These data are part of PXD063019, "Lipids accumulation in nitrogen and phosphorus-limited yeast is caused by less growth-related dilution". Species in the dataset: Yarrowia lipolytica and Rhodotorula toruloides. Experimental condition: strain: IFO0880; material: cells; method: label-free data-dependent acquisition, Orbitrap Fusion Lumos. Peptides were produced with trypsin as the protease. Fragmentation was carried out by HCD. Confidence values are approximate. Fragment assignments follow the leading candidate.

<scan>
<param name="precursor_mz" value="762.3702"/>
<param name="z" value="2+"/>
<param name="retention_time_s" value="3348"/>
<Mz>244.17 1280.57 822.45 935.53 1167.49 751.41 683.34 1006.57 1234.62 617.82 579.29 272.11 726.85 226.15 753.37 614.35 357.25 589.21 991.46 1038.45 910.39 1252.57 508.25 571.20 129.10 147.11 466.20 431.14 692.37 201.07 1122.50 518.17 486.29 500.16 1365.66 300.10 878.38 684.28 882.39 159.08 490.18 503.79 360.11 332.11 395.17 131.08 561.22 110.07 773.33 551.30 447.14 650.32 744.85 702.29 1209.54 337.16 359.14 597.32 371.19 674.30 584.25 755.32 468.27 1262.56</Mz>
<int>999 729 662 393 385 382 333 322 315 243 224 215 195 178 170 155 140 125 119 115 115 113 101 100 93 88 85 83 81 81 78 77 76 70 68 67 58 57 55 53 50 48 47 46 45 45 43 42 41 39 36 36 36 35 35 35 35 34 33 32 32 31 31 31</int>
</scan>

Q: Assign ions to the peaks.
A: {"147.11": "y1 +K", "244.17": "y2 +P", "357.25": "y3 +L", "486.29": "y4 +E", "614.35": "y5 +Q", "751.41": "y6 +H", "822.45": "y7 +A", "935.53": "y8 +I", "468.27": "y8²⁺", "1006.57": "y9 +A", "503.79": "y9²⁺", "1234.62": "y10 +C[+125.0477]", "617.82": "y10²⁺", "1365.66": "y11 +M", "683.34": "y11²⁺", "726.85": "y12²⁺ +S", "159.08": "b2 +AS", "518.17": "b4 +MC[+125.0477]", "589.21": "b5 +A", "702.29": "b6 +I", "773.33": "b7 +A", "910.39": "b8 +H", "1038.45": "b9 +Q", "1167.49": "b10 +E", "584.25": "b10²⁺", "1280.57": "b11 +L", "129.10": "y1-H2O", "226.15": "y2-H2O", "597.32": "y5-NH3", "272.11": "b3-H2O", "500.16": "b4-H2O", "571.20": "b5-H2O", "684.28": "b6-H2O", "755.32": "b7-H2O", "1262.56": "b11-H2O", "131.08": "a2", "490.18": "a4", "561.22": "a5", "674.30": "a6", "882.39": "a8", "1252.57": "a11", "753.37": "parent-H2O²⁺", "300.10": "int C[+125.0477]A", "332.11": "int MC[+125.0477]-CO", "337.16": "int AHQ", "360.11": "int MC[+125.0477]", "371.19": "int QEL", "395.17": "int HQE", "431.14": "int MC[+125.0477]A", "447.14": "int SMC[+125.0477]", "466.20": "int AHQE", "508.25": "int HQEL", "110.07": "imm(H)"}

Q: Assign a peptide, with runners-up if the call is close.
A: ASMC[+125.0477]AIAHQELPK - high

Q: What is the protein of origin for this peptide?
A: Complex III subunit 7 (FGENESH: predicted gene_7.524, A0A0K3CHB2, Rhodotorula toruloides), residues 115 to 127 (shared; other genes: 3).